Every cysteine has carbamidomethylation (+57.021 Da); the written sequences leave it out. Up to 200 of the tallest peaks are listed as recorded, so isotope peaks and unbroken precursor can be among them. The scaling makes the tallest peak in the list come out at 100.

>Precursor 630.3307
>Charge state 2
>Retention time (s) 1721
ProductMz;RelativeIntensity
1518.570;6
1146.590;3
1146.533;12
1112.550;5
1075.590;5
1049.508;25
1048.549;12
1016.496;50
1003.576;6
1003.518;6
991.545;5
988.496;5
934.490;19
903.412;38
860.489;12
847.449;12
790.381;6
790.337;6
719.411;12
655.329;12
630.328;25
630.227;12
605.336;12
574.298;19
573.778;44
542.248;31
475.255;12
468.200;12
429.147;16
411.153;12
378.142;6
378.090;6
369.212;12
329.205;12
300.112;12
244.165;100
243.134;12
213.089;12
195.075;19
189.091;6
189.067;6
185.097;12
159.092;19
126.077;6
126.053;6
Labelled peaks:
y2: 244.165
y5: 605.336
y7: 847.449
y8: 934.490
y9: 1049.508
y10: 1146.590
y10^2+: 573.778
b5: 542.248
b6: 655.329
b9: 1016.496
a9: 988.496
parent^2+: 630.328
internal-PD: 213.089
internal-EI: 243.134
internal-IFVD: 475.255
Likeliest peptide: IPDSEIFVDPK - 99%
Theoretical neutral mass: 1258.6445 Da
Matched intensity: 53%
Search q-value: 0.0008
Precursor neutral mass: 1258.647 Da

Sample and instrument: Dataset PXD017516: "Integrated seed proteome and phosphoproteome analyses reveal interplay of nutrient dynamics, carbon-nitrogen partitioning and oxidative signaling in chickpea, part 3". The sample under study is from Cicer arietinum. The peptides come from proteins digested with trypsin. Measurements were performed with TripleTOF 6600 as the instrument.